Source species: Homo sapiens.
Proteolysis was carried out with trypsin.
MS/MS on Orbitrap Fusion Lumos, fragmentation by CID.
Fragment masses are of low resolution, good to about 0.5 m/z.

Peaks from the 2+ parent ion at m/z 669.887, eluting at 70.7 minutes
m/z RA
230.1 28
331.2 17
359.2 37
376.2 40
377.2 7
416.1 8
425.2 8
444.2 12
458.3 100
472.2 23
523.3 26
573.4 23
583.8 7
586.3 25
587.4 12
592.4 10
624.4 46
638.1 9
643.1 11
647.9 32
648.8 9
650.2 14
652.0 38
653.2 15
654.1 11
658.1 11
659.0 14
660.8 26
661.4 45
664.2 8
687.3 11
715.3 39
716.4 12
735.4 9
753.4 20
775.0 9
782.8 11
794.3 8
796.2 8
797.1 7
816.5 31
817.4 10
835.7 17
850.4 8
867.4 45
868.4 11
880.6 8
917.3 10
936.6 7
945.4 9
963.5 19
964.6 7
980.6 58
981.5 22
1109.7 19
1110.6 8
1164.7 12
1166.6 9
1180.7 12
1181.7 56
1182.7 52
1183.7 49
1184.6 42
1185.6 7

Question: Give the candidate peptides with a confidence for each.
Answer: (+229.16)-ELNETFK(+229.16) [0.99]

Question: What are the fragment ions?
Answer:
- a1, 331.2
- b1, 359.2
- y1, 376.2
- a2, 444.2
- b2, 472.2
- y2, 523.3
- b3, 586.3
- b3+i, 587.4
- y3, 624.4
- precursor-H2O^2, 660.8
- a4, 687.3
- b4, 715.3
- b4+i, 716.4
- y4-H2O, 735.4
- y4, 753.4
- b5, 816.5
- b5+i, 817.4
- y5-NH3, 850.4
- y5, 867.4
- y5+i, 868.4
- b6-H2O, 945.4
- b6, 963.5
- b6+i, 964.6
- y6, 980.6
- y6+i, 981.5

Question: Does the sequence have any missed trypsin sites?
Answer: No, none.

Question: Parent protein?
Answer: G protein-coupled receptor kinase 3 (GRK3, P35626), residues 646 to 652.

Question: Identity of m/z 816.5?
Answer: The peak at m/z 816.5 belongs to b5, i.e. the first 5 residues (ELNET), charge 1+.

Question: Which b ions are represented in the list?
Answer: b1, b2, b3, b4, b5 and b6.